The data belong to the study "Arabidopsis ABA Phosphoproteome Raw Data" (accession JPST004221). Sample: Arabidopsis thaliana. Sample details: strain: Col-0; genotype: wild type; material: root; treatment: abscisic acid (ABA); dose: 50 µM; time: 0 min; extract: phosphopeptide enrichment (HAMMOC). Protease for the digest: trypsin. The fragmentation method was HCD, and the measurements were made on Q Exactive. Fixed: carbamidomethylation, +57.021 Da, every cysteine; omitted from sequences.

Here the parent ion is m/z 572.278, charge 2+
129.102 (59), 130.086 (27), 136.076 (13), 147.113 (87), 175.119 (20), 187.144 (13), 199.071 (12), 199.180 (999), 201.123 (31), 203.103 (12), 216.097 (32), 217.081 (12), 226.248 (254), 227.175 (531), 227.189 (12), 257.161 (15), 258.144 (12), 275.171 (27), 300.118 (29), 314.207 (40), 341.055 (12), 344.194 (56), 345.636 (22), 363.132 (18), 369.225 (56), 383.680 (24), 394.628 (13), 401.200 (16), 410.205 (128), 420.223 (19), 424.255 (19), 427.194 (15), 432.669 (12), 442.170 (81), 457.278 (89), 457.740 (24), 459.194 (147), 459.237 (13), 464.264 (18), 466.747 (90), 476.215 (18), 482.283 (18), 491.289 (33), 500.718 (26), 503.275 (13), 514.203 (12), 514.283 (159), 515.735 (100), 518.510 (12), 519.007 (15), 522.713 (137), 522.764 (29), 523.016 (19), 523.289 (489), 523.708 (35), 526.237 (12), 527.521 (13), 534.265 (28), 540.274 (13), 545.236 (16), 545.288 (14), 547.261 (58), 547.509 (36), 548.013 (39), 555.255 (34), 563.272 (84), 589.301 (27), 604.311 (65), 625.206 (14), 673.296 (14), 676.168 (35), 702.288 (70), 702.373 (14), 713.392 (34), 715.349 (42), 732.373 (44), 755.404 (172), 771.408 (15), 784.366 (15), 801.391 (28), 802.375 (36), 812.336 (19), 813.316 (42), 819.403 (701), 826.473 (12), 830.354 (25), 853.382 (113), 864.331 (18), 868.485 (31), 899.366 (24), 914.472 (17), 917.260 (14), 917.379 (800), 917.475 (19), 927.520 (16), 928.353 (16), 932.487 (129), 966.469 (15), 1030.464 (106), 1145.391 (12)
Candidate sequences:
  ILSQM(+15.99)LS(+79.97)QK - 0.99
Mods: oxidation on M5 and phosphorylation on S7
Calculated mass: 1142.5407 Da
Bonds covered: 8 of 8
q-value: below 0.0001
Neutral mass: 1142.541 Da
Annotation:
| m/z | ion |
|---|---|
| 147.113 | y1 |
| 275.171 | y2 |
| 442.170 | y3 |
| 555.255 | y4 |
| 702.288 | y5 |
| 830.354 | y6 |
| 917.379 | y7 |
| 459.194 | y7^2 |
| 1030.464 | y8 |
| 515.735 | y8^2 |
| 227.175 | b2 |
| 314.207 | b3 |
| 589.301 | b5 |
| 129.102 | y1-H2O |
| 130.086 | y1-NH3 |
| 257.161 | y2-H2O |
| 258.144 | y2-NH3 |
| 344.194 | y3-H3PO4 |
| 457.278 | y4-H3PO4 |
| 604.311 | y5-H3PO4 |
| 732.373 | y6-H3PO4 |
| 812.336 | y6-H2O |
| 813.316 | y6-NH3 |
| 819.403 | y7-H3PO4 |
| 853.382 | y7-CH4SO |
| 899.366 | y7-H2O |
| 410.205 | y7-H3PO4^2 |
| 427.194 | y7-CH4SO^2 |
| 932.487 | y8-H3PO4 |
| 966.469 | y8-CH4SO |
| 466.747 | y8-H3PO4^2 |
| 424.255 | b4-H2O |
| 771.408 | b7-H3PO4 |
| 199.180 | a2 |
| 523.289 | precursor-H3PO4^2 |
| 540.274 | precursor-CH4SO^2 |
| 563.272 | precursor-H2O^2 |
| 201.123 | internal-LS |
| 216.097 | internal-SQ |
| 363.132 | internal-SQM(+15.99) |
| 476.215 | internal-LSQM(+15.99) |